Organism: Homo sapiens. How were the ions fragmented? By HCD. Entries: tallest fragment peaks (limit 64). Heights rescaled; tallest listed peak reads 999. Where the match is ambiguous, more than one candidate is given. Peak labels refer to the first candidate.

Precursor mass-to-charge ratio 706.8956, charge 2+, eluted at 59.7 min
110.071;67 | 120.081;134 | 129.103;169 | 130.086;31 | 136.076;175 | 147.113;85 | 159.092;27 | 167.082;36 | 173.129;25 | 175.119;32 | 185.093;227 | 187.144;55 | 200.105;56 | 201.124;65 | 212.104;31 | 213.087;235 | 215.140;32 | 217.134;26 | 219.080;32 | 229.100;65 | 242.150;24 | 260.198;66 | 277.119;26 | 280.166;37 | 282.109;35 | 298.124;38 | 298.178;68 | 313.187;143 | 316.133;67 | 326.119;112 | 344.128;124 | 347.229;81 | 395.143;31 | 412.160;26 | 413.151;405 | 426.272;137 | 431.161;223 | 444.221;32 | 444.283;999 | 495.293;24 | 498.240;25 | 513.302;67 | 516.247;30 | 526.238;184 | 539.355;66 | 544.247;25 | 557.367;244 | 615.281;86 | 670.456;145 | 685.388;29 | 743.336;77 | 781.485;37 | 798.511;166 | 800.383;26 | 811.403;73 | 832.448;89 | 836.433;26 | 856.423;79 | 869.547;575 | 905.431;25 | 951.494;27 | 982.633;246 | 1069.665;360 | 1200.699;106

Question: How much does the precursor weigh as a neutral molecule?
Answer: With 1.00728 as the proton mass, (m/z − 1.00728) × 2 = 1411.777 Da.

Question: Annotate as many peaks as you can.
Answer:
y1 147.113
y2 260.198
y3 347.229
y4 444.283
y5 557.367
y6 670.456
y7 798.511
y8 869.547
y9 982.633
y10 1069.665
y11 1200.699
b2 213.087
b3 344.128
b4 431.161
b5 544.247
b6 615.281
b7 743.336
b8 856.423
y1-18 129.103
y1-17 130.086
y4-18 426.272
y5-18 539.355
y7-17 781.485
b3-18 326.119
b4-18 413.151
b5-18 526.238
b9-18 951.494
a2 185.093
a3 316.133
a5 516.247
internal SI-28 173.129
internal AQ 200.105
internal SI 201.124
internal MS 219.080
internal PM 229.100
internal QI 242.150
internal LPS-18 280.166
internal LPS 298.178
internal IAQ 313.187

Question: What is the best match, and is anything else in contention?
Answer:
- N(+0.98)PMSIAQILPSLK (99%)

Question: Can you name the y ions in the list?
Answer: y1, y2, y3, y4, y5, y6, y7, y8, y9, y10 and y11.

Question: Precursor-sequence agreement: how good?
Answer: Calculated m/z 706.8945 implies an error of +1.5 ppm.

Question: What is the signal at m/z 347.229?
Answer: m/z 347.229 is identified as y3, representing the last 3 residues (SLK), charge 1+.

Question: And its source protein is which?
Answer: Cobalamin binding intrinsic factor (CBLIF, P27352), residues 264 to 276.